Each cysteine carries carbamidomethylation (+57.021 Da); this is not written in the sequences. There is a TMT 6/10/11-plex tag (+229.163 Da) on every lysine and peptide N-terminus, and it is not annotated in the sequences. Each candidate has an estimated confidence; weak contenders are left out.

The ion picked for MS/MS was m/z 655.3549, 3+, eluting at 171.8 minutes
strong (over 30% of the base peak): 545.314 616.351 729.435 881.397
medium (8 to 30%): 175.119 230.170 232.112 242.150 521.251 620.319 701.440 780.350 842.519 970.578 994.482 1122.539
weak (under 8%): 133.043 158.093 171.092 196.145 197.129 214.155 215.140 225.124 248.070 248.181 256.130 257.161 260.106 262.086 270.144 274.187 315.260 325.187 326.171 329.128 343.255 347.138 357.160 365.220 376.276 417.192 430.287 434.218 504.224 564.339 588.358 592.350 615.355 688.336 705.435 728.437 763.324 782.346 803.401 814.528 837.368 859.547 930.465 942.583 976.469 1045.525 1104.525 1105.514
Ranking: {"ISDALLQLTCVSCVR": 0.99}
Modifications: only the fixed ones
Calculated mass: 1963.0434 Da
Bonds covered: 14 of 14
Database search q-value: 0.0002
Source protein: Inverted formin-2 (INF2, Q27J81)
Observed mass: 1963.043 Da
Order taken from the database: none
Labelled peaks: y1 = 175.119; y2 = 274.187; y3 = 434.218; y4 = 521.251; y5 = 620.319; y6 = 780.350; y7 = 881.397; y8 = 994.482; y9 = 1122.539; b1 = 343.255; b2 = 430.287; b3 = 545.314; b4 = 616.351; b5 = 729.435; b6 = 842.519; b7 = 970.578; y1-NH3 = 158.093; y2-NH3 = 257.161; y3-NH3 = 417.192; y4-NH3 = 504.224; y6-NH3 = 763.324; y8-H2O = 976.469; y9-H2O = 1104.525; y9-NH3 = 1105.514; a1 = 315.260; a4 = 588.358; a5 = 701.440; a6 = 814.528; a7 = 942.583; int LT-H2O = 197.129; int LQ-CO = 214.155; int LT = 215.140; int CV-CO = 232.112; int LQ = 242.150; int SC = 248.070; int CV = 260.106; int TC = 262.086; int CVS-H2O = 329.128; int CVS = 347.138; Imm-C(cam) = 133.043; tag ion = 230.170

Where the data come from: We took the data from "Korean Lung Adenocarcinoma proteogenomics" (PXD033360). The sample under study is from Homo sapiens. Recorded for this sample: material: lung tissue; clinical group: never-smoker lung adenocarcinoma without EGFR or ALK alteration; extract: tryptic peptides, high-pH reversed-phase fraction, global proteome; fraction: 24. Protease for the digest: trypsin. Instrument = Q Exactive; fragmentation = HCD.